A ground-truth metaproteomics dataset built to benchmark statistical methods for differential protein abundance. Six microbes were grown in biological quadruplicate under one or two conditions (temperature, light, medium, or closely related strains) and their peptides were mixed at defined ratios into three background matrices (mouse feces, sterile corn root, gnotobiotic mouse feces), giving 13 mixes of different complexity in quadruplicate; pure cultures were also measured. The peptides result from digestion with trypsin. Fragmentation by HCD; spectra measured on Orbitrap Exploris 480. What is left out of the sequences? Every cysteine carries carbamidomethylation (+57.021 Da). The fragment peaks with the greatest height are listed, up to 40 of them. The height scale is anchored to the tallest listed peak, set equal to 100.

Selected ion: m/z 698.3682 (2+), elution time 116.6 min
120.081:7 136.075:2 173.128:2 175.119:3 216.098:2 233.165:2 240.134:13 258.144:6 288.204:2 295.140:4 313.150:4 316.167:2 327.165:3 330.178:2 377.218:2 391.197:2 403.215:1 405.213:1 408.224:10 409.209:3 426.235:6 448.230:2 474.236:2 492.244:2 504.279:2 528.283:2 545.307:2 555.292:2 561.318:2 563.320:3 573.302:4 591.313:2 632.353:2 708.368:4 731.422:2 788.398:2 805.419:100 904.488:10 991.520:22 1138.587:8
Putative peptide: GSLFSVPGFSELR
Match probability: 99%
Other candidates: none found
Share of listed intensity explained: 77% | Bond coverage: 8 of 12 | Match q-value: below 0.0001 | Observed mass: 1394.722 Da
Assignments:
120.081	immonium F
175.119	y1
240.134	b3-H2O
258.144	b3
288.204	y2
377.218	a4
403.215	y7^2
405.213	b4
474.236	b5-H2O
492.244	b5
504.279	y4
563.320	a6
573.302	b6-H2O
591.313	b6
708.368	y6
788.398	y7-NH3
805.419	y7
904.488	y8
991.520	y9
1138.587	y10
Probable second peptide in the scan: NTVAGGPFGDAAATEVALMAAR [z=3] - b2 216.098, y4 448.230, y5 561.318, y6 632.353, y7 731.422